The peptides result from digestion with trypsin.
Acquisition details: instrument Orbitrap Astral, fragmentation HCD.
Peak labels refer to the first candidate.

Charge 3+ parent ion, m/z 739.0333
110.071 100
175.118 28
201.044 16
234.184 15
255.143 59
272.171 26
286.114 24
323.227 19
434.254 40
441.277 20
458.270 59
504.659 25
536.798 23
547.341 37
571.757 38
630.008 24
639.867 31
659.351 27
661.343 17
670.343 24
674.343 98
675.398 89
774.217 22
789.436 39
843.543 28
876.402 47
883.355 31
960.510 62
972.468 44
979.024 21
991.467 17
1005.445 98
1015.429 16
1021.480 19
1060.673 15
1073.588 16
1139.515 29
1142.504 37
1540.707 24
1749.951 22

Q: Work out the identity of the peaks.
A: 175.118: y1 +R, 272.171: y2 +P, 458.270: y4 +SV, 674.343: y6 +SE, 876.402: y8 +SD, 1005.445: y9 +E, 1142.504: y10 +H, 571.757: y10^2, 1540.707: y14, 434.254: b1 +(+304.21)-E, 547.341: b2 +I, 675.398: b3 +Q, 789.436: b4 +N, 960.510: b6 +GN, 1073.588: b7 +L, 670.343: b9^2 +HE, 972.468: b15^2, 255.143: y2-NH3, 661.343: b9-H2O^2, 286.114: int(NGN), 110.071: imm(H)

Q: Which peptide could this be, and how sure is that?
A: {"(+304.21)-EIQNGNLHESDSESVPR": "near certain, 99%"}

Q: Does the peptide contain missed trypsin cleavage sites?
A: Zero.